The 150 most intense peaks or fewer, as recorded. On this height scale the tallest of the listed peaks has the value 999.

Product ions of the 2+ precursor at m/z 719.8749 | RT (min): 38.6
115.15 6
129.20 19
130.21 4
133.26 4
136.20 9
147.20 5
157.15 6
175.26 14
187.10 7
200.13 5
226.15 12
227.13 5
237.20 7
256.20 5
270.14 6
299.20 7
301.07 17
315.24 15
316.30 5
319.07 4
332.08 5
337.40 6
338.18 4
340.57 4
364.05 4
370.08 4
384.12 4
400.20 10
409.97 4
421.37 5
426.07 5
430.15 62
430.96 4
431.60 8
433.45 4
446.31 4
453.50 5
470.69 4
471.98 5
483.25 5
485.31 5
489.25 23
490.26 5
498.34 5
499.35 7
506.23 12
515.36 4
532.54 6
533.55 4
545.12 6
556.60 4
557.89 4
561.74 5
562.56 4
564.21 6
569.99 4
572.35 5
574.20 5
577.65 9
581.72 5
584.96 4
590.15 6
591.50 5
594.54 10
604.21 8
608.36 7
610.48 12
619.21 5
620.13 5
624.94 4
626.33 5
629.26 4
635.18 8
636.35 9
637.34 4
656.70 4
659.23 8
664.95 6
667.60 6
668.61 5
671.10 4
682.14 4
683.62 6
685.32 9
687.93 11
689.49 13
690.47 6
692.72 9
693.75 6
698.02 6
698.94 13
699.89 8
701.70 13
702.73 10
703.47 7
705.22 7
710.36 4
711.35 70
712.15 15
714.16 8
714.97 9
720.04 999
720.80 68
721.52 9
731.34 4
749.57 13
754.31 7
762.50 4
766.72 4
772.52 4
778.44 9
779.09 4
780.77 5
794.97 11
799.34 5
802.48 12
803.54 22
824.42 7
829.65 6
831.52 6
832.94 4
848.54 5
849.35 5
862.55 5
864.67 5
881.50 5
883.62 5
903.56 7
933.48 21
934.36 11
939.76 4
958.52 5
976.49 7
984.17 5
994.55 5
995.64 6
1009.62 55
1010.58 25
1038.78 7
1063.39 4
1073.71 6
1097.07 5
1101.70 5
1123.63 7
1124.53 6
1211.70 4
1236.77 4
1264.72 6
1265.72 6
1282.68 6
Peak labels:
175.26 y1
506.23 y4
1009.62 y9
1211.70 y11
1282.68 y12
315.24 b3
430.15 b4
749.57 b7
862.55 b8
933.48 b9
1101.70 b11
1264.72 b12
157.15 y1-H2O
489.25 y4-NH3
772.52 y7-NH3
1265.72 y12-NH3
731.34 b7-H2O
129.20 a1
200.13 a2
711.35 p-H2O²⁺
136.20 Imm-Y
430.96 b4 isotope
490.26 y4-NH3 isotope
934.36 b9 isotope
1010.58 y9 isotope
Sequence: RASDGYVLAPAYR
ID confidence: very strong
Other possibilities: none in contention
Modified residues: none
Error: -0.8 ppm
Protein match: Uncharacterized protein (BK022_11930, A0A1S1P5M9)
Location: 98-110
Measured neutral mass: 1437.735 Da

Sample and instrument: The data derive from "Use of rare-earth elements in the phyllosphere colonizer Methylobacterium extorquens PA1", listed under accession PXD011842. The sample derives from Methylorubrum extorquens PA1. Digested with trypsin. The spectra come from Orbitrap Fusion, and fragmentation was by HCD. Low-resolution MS/MS; allow 0.5 m/z on fragment masses.